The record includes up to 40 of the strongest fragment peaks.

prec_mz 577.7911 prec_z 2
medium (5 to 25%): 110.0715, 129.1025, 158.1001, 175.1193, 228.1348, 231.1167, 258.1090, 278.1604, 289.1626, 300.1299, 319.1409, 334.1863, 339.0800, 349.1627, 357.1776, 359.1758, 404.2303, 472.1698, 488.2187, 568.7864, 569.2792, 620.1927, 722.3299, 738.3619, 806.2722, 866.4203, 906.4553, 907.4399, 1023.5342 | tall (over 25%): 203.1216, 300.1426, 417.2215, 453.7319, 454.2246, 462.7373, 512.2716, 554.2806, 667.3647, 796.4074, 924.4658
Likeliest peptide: MVQELHQGGR
Confidence in the match: confident
Mods: none
Monoisotopic mass: 1153.5662 Da
Mass error: +1.2 ppm
Intensity explained: 82%
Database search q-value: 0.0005
Protein match: Lysosomal alpha-glucosidase (GAA, P10253)
Protein positions: 427-436
Protein's organism: Homo sapiens
Observed mass: 1153.568 Da
Stretches of unproven order: none
Fragment ions: 110.0715 (H immonium), 175.1193 (y1), 203.1216 (a2), 228.1348 (internal-VQ), 231.1167 (b2), 258.1090 (internal-QE), 289.1626 (y3), 334.1863 (y6++), 357.1776 (internal-VQE), 359.1758 (b3), 417.2215 (y4), 453.7319 (y8-H2O++), 454.2246 (y8-NH3++), 462.7373 (y8++), 488.2187 (b4), 512.2716 (y9++), 554.2806 (y5), 568.7864 (prec-H2O++), 569.2792 (prec-NH3++), 667.3647 (y6), 738.3619 (b6), 796.4074 (y7), 866.4203 (b7), 906.4553 (y8-H2O), 907.4399 (y8-NH3), 924.4658 (y8), 1023.5342 (y9)

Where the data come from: Source organism: Homo sapiens. Sample details: method: Orbitrap Fusion Lumos, trypsin digest, EThcD. The proteins underwent trypsin digestion. Acquired with HCD fragmentation.